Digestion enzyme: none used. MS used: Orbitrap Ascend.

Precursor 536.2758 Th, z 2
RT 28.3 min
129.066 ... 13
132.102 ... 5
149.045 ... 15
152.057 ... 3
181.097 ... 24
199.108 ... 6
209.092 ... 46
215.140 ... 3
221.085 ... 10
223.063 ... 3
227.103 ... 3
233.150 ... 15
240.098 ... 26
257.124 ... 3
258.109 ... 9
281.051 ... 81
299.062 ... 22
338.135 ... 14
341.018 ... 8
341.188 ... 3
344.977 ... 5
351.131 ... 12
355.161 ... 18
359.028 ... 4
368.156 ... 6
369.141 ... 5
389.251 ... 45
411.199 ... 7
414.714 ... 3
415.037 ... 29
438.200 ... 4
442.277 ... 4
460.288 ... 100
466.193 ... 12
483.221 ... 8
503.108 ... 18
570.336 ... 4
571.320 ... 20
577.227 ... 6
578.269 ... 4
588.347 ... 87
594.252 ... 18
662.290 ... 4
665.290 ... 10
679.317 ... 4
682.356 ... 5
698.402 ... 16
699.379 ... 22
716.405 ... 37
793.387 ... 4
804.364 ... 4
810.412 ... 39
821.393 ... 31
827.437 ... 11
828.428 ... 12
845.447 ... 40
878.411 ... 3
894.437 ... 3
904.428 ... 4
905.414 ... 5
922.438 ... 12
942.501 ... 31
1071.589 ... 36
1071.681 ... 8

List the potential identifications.
  EPEQQARTL, 0.99

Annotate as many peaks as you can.
460.288  y4
588.347  y5
209.092  b2-H2O
389.251  y3
845.447  y7
716.405  y6
942.501  y8
821.393  b7-H2O
240.098  internal EQ-H2O
699.379  y6-NH3
571.320  y5-NH3
355.161  internal PEQ
594.252  b5-H2O
698.402  y6-H2O
233.150  y2
338.135  b3-H2O
922.438  b8-H2O
828.428  y7-NH3
466.193  b4-H2O
827.437  y7-H2O
665.290  b6-H2O
258.109  internal EQ
483.221  internal PEQQ
411.199  b7-H2O 2+
199.108  a2
132.102  y1
442.277  y4-H2O
570.336  y5-H2O
215.140  y2-H2O
227.103  b2
414.714  y7-NH3 2+
257.124  internal QQ

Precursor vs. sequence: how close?
With a calculated m/z of 536.2751, the error comes to +1.3 ppm.

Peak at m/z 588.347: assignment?
Identity of m/z 588.347: y5 - the last 5 residues (QARTL), charge 1+.

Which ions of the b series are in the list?
b2.

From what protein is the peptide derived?
Ras and Rab interactor 3 (RIN3, Q8TB24), residues 886 to 894.